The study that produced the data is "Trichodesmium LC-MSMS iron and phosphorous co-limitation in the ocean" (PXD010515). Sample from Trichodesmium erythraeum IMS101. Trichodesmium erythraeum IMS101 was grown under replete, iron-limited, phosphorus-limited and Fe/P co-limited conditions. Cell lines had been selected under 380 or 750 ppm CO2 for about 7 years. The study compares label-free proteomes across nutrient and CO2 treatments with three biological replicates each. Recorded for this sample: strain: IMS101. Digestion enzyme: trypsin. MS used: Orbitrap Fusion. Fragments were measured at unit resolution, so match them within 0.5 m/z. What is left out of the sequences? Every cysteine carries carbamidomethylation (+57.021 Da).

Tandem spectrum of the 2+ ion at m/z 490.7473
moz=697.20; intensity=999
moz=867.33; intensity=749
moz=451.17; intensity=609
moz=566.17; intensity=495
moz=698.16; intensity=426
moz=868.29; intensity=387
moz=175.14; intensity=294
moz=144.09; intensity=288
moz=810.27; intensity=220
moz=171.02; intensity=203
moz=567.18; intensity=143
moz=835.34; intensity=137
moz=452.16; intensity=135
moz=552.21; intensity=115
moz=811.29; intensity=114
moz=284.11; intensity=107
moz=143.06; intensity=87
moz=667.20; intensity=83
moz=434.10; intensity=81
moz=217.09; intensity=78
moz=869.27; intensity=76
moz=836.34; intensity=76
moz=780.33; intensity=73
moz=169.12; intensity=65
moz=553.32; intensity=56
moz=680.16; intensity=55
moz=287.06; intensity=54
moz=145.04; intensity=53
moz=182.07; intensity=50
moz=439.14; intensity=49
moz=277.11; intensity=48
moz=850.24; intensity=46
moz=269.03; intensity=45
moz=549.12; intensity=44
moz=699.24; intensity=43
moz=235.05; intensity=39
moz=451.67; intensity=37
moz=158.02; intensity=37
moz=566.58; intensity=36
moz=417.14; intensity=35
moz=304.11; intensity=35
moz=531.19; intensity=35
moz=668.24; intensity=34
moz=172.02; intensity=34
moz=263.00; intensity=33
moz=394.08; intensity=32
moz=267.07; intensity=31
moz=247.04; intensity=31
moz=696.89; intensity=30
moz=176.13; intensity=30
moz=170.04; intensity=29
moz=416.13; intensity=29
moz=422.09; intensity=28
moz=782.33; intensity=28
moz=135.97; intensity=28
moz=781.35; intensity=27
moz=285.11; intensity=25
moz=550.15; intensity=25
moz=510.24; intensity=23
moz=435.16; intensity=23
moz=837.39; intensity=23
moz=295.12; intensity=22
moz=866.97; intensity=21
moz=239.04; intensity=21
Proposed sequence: LGIMDFER (99%)
PTMs: none
Theoretical neutral mass: 979.4797 Da
Precursor mass error: +0.4 ppm
Share of listed intensity explained: 67%
Backbone bonds with an ion: 7 of 7
Protein's organism: Trichodesmium erythraeum
Measured neutral mass: 979.480 Da
Residues whose order the peaks leave open: none
Peak annotations:
moz=697.20; intensity=999; id=y5
moz=867.33; intensity=749; id=y7
moz=451.17; intensity=609; id=y3
moz=566.17; intensity=495; id=y4
moz=698.16; intensity=426; id=y5 isotope
moz=868.29; intensity=387; id=y7 isotope
moz=175.14; intensity=294; id=y1
moz=144.09; intensity=288; id=unknown
moz=810.27; intensity=220; id=y6
moz=171.02; intensity=203; id=b2
moz=567.18; intensity=143; id=unknown
moz=835.34; intensity=137; id=unknown
moz=452.16; intensity=135; id=unknown
moz=552.21; intensity=115; id=unknown
moz=811.29; intensity=114; id=y6 isotope
moz=284.11; intensity=107; id=b3
moz=143.06; intensity=87; id=a2
moz=667.20; intensity=83; id=unknown
moz=434.10; intensity=81; id=y3-NH3 or y7++
moz=217.09; intensity=78; id=unknown
moz=869.27; intensity=76; id=unknown
moz=836.34; intensity=76; id=unknown
moz=780.33; intensity=73; id=unknown
moz=169.12; intensity=65; id=unknown
moz=553.32; intensity=56; id=unknown
moz=680.16; intensity=55; id=y5-NH3
moz=287.06; intensity=54; id=y2-NH3
moz=145.04; intensity=53; id=unknown
moz=182.07; intensity=50; id=unknown
moz=439.14; intensity=49; id=unknown
moz=277.11; intensity=48; id=unknown
moz=850.24; intensity=46; id=unknown
moz=269.03; intensity=45; id=unknown
moz=549.12; intensity=44; id=y4-NH3
moz=699.24; intensity=43; id=unknown
moz=235.05; intensity=39; id=unknown
moz=451.67; intensity=37; id=unknown
moz=158.02; intensity=37; id=y1-NH3
moz=566.58; intensity=36; id=unknown
moz=417.14; intensity=35; id=unknown
moz=304.11; intensity=35; id=y2
moz=531.19; intensity=35; id=unknown
moz=668.24; intensity=34; id=unknown
moz=172.02; intensity=34; id=unknown
moz=263.00; intensity=33; id=unknown
moz=394.08; intensity=32; id=unknown
moz=267.07; intensity=31; id=unknown
moz=247.04; intensity=31; id=unknown
moz=696.89; intensity=30; id=unknown
moz=176.13; intensity=30; id=unknown
moz=170.04; intensity=29; id=unknown
moz=416.13; intensity=29; id=unknown
moz=422.09; intensity=28; id=unknown
moz=782.33; intensity=28; id=unknown
moz=135.97; intensity=28; id=unknown
moz=781.35; intensity=27; id=unknown
moz=285.11; intensity=25; id=unknown
moz=550.15; intensity=25; id=unknown
moz=510.24; intensity=23; id=unknown
moz=435.16; intensity=23; id=unknown
moz=837.39; intensity=23; id=unknown
moz=295.12; intensity=22; id=unknown
moz=866.97; intensity=21; id=unknown
moz=239.04; intensity=21; id=unknown